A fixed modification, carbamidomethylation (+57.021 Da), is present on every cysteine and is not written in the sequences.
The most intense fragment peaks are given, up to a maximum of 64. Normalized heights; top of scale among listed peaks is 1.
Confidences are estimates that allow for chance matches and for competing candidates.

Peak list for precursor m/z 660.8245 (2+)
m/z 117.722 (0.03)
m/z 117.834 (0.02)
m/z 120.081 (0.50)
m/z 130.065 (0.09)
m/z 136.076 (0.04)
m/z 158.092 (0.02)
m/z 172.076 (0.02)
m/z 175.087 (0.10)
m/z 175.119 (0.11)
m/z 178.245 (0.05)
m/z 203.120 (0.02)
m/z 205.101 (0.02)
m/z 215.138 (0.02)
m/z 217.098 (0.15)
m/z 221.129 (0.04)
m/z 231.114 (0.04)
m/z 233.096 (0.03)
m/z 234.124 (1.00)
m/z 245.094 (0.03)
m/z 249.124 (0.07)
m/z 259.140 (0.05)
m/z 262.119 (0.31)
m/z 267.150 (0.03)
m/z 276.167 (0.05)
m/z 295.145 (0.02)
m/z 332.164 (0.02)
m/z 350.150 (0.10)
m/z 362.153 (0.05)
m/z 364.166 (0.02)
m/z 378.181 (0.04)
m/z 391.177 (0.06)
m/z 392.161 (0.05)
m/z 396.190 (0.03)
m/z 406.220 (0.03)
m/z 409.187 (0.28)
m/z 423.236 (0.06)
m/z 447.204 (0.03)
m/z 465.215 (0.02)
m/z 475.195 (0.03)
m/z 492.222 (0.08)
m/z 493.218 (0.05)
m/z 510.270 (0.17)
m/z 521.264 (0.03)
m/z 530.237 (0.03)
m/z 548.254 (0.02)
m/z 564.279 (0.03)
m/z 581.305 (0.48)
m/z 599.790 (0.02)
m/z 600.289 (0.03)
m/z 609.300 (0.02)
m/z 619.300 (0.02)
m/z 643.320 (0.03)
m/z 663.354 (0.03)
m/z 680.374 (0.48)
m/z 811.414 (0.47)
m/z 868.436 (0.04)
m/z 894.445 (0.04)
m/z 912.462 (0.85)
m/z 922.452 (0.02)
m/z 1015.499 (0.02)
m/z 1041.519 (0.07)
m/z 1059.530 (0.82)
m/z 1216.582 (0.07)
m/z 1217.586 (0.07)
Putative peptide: NFFTMVASFTR [99%]
Modified residues: none; Matched intensity: 84%; Observed mass: 1319.634 Da
Identified fragments: 175.119 is y1; 276.167 is y2; 423.236 is y3; 510.270 is y4; 581.305 is y5; 680.374 is y6; 811.414 is y7; 912.462 is y8; 1059.530 is y9; 262.119 is b2; 409.187 is b3; 158.092 is y1-NH3; 259.140 is y2-NH3; 564.279 is y5-NH3; 894.445 is y8-H2O; 1041.519 is y9-H2O; 521.264 is y9-H2O++; 245.094 is b2-NH3; 391.177 is b3-H2O; 392.161 is b3-NH3; 492.222 is b4-H2O; 234.124 is a2; 203.120 is internal-MV-CO; 205.101 is internal-TM-CO; 221.129 is internal-FT-CO; 231.114 is internal-MV; 233.096 is internal-TM; 249.124 is internal-FT; 267.150 is internal-FF-CO; 295.145 is internal-FF; 332.164 is internal-TMV; 378.181 is internal-FFT-H2O; 396.190 is internal-FFT; 120.081 is imm F

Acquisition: The sample originates from Moorella thermoacetica ATCC 39073. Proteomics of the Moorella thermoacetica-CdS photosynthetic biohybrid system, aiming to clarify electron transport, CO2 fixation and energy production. Conditions of this sample: strain: ATCC 39073. Protein cleavage by trypsin. Tandem mass spectra were obtained on Orbitrap Fusion Lumos by means of HCD fragmentation.